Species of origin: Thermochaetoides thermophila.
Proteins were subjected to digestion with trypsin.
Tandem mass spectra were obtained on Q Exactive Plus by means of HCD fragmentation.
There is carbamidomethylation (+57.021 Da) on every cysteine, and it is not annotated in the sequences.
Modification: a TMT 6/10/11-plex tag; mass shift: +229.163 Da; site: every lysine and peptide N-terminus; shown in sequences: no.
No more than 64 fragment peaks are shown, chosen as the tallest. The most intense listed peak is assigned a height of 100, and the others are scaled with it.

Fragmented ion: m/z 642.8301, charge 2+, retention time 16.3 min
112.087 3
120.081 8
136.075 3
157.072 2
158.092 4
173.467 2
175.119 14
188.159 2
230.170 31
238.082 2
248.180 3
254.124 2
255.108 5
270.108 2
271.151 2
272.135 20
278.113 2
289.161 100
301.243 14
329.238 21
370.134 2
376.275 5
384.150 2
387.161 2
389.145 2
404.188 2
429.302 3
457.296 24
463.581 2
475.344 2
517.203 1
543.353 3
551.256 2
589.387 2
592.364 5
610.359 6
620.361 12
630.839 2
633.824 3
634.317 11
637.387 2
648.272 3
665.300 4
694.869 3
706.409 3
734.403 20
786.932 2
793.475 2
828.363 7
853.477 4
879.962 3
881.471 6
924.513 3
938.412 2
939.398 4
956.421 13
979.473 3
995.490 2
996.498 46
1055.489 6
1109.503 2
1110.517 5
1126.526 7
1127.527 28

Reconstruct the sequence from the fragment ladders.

The precursor sits at m/z 642.8301 with charge 2+, so the neutral mass is 1283.646 Da.

Reading from the C-terminal end, the y series starts at water plus a proton (19.018):
y1 175.119: +156.101 = R
y2 289.161: +114.042 = N
y3 404.188: +115.027 = D
y4 551.256: +147.068 = F
y5 665.300: +114.044 = N
y6 828.363: +163.063 = Y
y7 956.421: +128.058 = Q
End of the y ladder to MH+: 328.23 = V with the terminal +229.16

b ions in order from the N-terminus, measured from a proton (1.007):
b1 329.238: +328.231 = V with the terminal +229.16
b2 457.296: +128.058 = Q
b3 620.361: +163.065 = Y
b4 734.403: +114.042 = N
b5 881.471: +147.068 = F
b6 996.498: +115.027 = D
The whole peptide (MH+ - H2O) lies 270.14 above the last b ion, matching a gap (could be N + R, in either order)

The matched peptide reads VQYNFDNR and has a calculated mass of 1283.646 Da.

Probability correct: 99%
What each peak is:
ion	m/z
imm R-17	112.09
imm F	120.08
imm Y	136.08
y1-17	158.09
y1	175.12
cleaved tag	230.17
y2-18	271.15
y2-17	272.14
internal YN	278.11
y2	289.16
a1	301.24
b1	329.24
y3-17	387.16
y3	404.19
a2	429.30
b2	457.30
y4	551.26
a3	592.36
b3	620.36
precursor-18^2	633.82
precursor-17^2	634.32
y5-17	648.27
y5	665.30
a4	706.41
b4	734.40
y6	828.36
a5	853.48
b5	881.47
y7-18	938.41
y7-17	939.40
y7	956.42
b6-17	979.47
b6	996.50